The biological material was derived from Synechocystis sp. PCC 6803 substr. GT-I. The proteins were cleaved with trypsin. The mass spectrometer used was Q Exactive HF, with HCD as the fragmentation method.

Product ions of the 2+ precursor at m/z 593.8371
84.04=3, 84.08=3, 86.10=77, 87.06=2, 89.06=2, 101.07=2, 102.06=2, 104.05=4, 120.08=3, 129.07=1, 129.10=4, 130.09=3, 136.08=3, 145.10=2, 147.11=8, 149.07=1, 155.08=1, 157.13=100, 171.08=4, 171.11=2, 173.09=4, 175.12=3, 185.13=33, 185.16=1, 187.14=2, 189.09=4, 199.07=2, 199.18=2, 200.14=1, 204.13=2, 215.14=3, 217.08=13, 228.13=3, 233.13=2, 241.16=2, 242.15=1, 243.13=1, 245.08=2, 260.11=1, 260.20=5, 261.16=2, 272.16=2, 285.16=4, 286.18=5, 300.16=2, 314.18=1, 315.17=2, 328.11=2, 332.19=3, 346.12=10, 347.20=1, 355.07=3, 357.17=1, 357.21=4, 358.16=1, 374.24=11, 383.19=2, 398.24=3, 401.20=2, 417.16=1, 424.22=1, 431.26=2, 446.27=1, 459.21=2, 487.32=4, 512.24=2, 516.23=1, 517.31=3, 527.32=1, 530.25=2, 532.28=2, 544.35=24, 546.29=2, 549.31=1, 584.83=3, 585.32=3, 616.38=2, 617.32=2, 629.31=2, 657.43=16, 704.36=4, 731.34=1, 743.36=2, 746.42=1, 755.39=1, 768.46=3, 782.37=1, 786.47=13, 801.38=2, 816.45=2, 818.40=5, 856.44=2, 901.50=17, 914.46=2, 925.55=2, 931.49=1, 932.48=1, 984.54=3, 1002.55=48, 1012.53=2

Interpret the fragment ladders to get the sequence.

Given a precursor m/z of 593.8371 and a charge of 2+, the neutral mass equals 1185.660 Da.

The y-ion series, read from the C-terminus, with a start of 19.018 (water plus a proton):
y1 147.11: +128.09 = K
y2 260.20: +113.09 = L/I
y3 374.24: +114.04 = N
y4 487.32: +113.08 = L/I
y5 544.35: +57.03 = G
y6 657.43: +113.08 = L/I
y7 786.47: +129.04 = E
y8 901.50: +115.03 = D
y9 1002.55: +101.05 = T
Beyond the last y ion, up to the whole peptide (MH+): 184.12 = a gap that fits A + L/I (order open)

Take a proton (1.007) as the start and read the b series from the N-terminus:
b2 185.13: +184.12 = a gap that fits A + L/I (order open)
b3 286.18: +101.05 = T
b4 401.20: +115.02 = D
b5 530.25: +129.05 = E

Result: <gap 184.12>TDELGLNLK, incomplete where a mass is shown. L = Leu or Ile.

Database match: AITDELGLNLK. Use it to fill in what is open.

Gap 184.12 -> AI (184.121)
Total: 1185.661 Da calculated, 1185.660 Da from the precursor.

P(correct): 99%
Interpreted peaks:
84.04	imm. E-H2O
84.08	imm. K-NH3
86.10	imm. L/I
87.06	imm. N
102.06	imm. E
129.10	y1-H2O
130.09	y1-NH3
147.11	y1
157.13	a2
171.11	internal LG
185.13	b2
187.14	internal IT-CO
189.09	internal TD-CO
199.07	internal TD-H2O
200.14	internal LN-CO
215.14	internal IT
217.08	internal TD
228.13	internal LN
243.13	internal EL
245.08	internal DE
260.20	y2
285.16	internal GLN
286.18	b3
300.16	internal ELG
328.11	internal TDE-H2O
346.12	internal TDE
357.21	y3-NH3
358.16	internal DEL
374.24	y3
383.19	b4-H2O
398.24	internal LGLN
401.20	b4
459.21	internal ITDE
487.32	y4
512.24	b5-H2O
527.32	y5-NH3
530.25	b5
544.35	y5
549.31	y10-H2O(2+)
584.83	precursor-H2O(2+)
585.32	precursor-NH3(2+)
657.43	y6
768.46	y7-H2O
786.47	y7
901.50	y8
984.54	y9-H2O
1002.55	y9